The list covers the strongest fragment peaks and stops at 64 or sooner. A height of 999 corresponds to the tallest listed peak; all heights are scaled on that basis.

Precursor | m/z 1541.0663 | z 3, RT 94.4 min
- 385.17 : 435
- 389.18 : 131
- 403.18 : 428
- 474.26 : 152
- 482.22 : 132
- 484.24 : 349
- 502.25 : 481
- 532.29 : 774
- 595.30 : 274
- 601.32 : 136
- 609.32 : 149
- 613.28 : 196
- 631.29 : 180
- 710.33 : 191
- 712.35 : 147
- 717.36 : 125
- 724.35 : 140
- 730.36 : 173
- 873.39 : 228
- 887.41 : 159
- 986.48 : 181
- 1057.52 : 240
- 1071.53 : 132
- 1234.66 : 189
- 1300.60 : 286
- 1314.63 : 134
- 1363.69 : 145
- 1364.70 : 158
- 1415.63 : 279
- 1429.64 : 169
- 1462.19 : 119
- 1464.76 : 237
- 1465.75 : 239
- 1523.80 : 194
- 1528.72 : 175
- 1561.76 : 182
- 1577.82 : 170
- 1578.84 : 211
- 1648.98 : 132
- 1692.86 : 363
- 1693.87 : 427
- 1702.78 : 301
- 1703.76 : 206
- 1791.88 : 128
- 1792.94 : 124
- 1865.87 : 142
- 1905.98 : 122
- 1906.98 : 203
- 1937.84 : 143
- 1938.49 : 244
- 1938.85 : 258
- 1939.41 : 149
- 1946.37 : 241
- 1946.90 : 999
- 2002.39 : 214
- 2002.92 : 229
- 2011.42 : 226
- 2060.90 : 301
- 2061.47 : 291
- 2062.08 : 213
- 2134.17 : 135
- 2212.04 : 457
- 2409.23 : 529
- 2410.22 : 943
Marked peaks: [(385.17, "b4-18"), (403.18, "b4"), (474.26, "a5"), (482.22, "y3"), (484.24, "b5-18"), (502.25, "b5"), (595.30, "y4"), (601.32, "b6"), (710.33, "y5"), (712.35, "b7-18"), (730.36, "b7"), (873.39, "y6"), (986.48, "y7"), (1057.52, "y8"), (1300.60, "y10"), (1415.63, "y11"), (1528.72, "y12"), (1702.78, "y13"), (1865.87, "b33-18^2"), (1946.37, "y32^2"), (2002.39, "y33-17^2"), (2061.47, "b36-18^2")]
Possible sequences: {"VSDTVVEPYNATLSIHQLVENTDETYC(pam)IDNEALYDIC(cam)FR": "about even"}
Neutral mass: 4620.177 Da

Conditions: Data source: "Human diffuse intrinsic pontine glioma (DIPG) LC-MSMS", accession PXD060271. In terms of species, the sample is from Homo sapiens. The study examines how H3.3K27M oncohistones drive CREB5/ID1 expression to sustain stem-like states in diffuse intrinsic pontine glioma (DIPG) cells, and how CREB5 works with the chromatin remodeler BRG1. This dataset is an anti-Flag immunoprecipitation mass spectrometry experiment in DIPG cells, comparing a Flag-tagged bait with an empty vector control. Digestion enzyme: trypsin. For these measurements the instrument was Q Exactive HF and fragmentation was done by HCD.